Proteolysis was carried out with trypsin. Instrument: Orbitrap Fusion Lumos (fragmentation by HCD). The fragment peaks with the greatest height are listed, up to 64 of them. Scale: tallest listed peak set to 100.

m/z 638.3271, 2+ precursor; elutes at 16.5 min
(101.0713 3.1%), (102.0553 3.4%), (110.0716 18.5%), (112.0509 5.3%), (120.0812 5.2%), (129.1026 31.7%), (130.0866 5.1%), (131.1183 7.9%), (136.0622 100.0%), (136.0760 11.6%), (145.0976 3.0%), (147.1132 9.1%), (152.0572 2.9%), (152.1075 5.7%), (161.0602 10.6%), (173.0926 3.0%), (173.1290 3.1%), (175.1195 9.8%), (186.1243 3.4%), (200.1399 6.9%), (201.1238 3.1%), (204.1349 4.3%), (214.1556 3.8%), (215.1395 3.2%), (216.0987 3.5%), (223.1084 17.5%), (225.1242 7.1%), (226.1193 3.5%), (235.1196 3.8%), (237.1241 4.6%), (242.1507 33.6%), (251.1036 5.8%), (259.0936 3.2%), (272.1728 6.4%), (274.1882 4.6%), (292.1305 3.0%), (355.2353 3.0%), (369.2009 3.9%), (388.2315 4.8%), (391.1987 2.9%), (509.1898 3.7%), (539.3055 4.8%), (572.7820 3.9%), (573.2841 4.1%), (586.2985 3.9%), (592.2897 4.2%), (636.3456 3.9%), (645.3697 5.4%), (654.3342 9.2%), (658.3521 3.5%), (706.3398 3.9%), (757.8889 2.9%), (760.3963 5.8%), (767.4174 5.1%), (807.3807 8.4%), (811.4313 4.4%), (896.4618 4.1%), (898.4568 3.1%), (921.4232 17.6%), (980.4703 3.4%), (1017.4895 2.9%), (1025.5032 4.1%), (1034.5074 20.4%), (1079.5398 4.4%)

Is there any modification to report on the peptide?
No, none.

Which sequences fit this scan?
IQINSQNTAMR [99%]

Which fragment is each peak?
242.1507 = b2 | 1034.5074 = y9 | 921.4232 = y8 | 175.1195 = y1 | 807.3807 = y7 | 225.1242 = b2-NH3 | 592.2897 = y5 | 573.2841 = y10-H2O 2+ isotope | 572.7820 = y10-H2O 2+ | 214.1556 = a2 | 101.0713 = Imm-Q | 355.2353 = b3 | 1017.4895 = y9-NH3

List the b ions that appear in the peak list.
b2 and b3.

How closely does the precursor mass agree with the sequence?
We calculate m/z 638.3273, so the error is -0.4 ppm.

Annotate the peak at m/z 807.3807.
Peak m/z 807.3807 -> y7: the last 7 residues (SQNTAMR), charge 1+.

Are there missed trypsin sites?
Zero missed sites.